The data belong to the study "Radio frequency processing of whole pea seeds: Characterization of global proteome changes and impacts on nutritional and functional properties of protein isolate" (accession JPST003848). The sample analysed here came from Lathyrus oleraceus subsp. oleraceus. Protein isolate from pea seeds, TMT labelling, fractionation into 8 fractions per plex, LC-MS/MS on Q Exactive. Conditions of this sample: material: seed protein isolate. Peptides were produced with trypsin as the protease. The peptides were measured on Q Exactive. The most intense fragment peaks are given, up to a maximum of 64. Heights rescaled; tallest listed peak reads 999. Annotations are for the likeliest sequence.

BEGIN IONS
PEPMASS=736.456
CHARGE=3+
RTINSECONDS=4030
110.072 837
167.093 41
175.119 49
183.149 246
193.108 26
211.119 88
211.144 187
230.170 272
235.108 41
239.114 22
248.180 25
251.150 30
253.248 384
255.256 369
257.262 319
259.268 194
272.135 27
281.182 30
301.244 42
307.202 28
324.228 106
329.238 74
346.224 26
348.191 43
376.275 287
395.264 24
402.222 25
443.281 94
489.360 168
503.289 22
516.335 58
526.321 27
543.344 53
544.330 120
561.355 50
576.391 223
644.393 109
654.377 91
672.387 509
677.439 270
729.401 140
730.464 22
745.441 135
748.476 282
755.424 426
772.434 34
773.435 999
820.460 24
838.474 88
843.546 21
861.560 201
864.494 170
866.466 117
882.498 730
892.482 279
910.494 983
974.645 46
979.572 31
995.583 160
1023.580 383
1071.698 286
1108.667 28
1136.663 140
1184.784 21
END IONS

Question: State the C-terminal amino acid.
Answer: That is lysine (K).

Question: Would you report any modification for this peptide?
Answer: Yes, specifically a TMT 6/10/11-plex tag on the N-terminus and a TMT 6/10/11-plex tag on K16.

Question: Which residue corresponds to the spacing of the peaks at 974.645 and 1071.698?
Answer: The spacing comes out at 97.053. That corresponds to proline (P), residue mass 97.053.

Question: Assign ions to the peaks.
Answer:
y1 +K(+229.16): 376.275
y2 +L: 489.360
y3 +S: 576.391
y4 +T: 677.439
y5 +A: 748.476
y6 +L: 861.560
y7 +I: 974.645
y8 +P: 1071.698
y9 +L: 1184.784
b1 +(+229.16)-V: 329.238
b2 +N: 443.281
b3 +T: 544.330
b4 +Q: 672.387
b5 +T: 773.435
b6 +H: 910.494
b7 +L: 1023.580
b8 +L: 1136.663
y6-H2O: 843.546
b3-H2O: 526.321
b4-H2O: 654.377
b5-H2O: 755.424
b6-H2O: 892.482
b7-H2O^2: 503.289
a1: 301.244
a3: 516.335
a4: 644.393
a5: 745.441
a6: 882.498
a7: 995.583
a8: 1108.667
int(LP-CO): 183.149
int(TH-CO): 211.119
int(LP): 211.144
int(TH): 239.114
int(HL): 251.150
int(LLP): 324.228
int(PILA): 395.264
imm(H): 110.072
cleaved tag: 230.170

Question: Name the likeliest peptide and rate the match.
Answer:
#1 (+229.16)-VNTQTHLLPILATSLK(+229.16) (confidence 0.99)

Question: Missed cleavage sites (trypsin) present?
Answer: No, none.

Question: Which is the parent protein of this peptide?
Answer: Aspartyl aminopeptidase (KIW84_054054, A0A9D4WUR9, Pisum sativum), residues 176 to 191.